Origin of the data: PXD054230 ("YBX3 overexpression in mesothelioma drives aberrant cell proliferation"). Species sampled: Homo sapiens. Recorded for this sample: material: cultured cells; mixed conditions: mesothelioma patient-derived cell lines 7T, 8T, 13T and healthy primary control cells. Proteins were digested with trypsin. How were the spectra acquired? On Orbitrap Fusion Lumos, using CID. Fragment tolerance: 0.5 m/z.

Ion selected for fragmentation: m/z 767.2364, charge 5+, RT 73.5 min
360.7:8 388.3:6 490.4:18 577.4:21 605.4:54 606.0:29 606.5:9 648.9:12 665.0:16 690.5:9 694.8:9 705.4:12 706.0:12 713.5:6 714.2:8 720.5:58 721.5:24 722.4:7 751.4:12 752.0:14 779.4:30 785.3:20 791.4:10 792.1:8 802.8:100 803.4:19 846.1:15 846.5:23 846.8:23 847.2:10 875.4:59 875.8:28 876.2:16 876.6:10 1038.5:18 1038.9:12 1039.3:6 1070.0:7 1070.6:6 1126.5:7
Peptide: [+304.2071]-TK[+304.2071]PQDMISAGGESVAGITAISGK[+304.2071]PGDK[+304.2071] (very likely)
Chemical formula: C142[13C]28H287N35[15N]8O52S; Monoisotopic mass: 3831.1558 Da; Matched intensity: 26%; Cleavages seen: 4 of 26; Protein's organism: Homo sapiens; Precursor neutral mass: 3831.146 Da; Order not shown by the fragments: T1-G11, E12-A19, S21-K23, P24-K27
Marked peaks:
360.7 8 y4²⁺
388.3 6 ?
490.4 18 ?
577.4 21 ?
605.4 54 y6²⁺ or y3-H2O
606.0 29 ?
606.5 9 ?
648.9 12 y7²⁺
665.0 16 ?
690.5 9 ?
694.8 9 ?
705.4 12 y8²⁺
706.0 12 ?
713.5 6 y16³⁺
714.2 8 ?
720.5 58 y4
721.5 24 y4 isotope
722.4 7 ?
751.4 12 ?
752.0 14 ?
779.4 30 ?
785.3 20 ?
791.4 10 y10²⁺ or b9²⁺
792.1 8 ?
802.8 100 ?
803.4 19 ?
846.1 15 ?
846.5 23 ?
846.8 23 ?
847.2 10 ?
875.4 59 ?
875.8 28 ?
876.2 16 ?
876.6 10 ?
1038.5 18 b23³⁺
1038.9 12 ?
1039.3 6 ?
1070.0 7 ?
1070.6 6 ?
1126.5 7 ?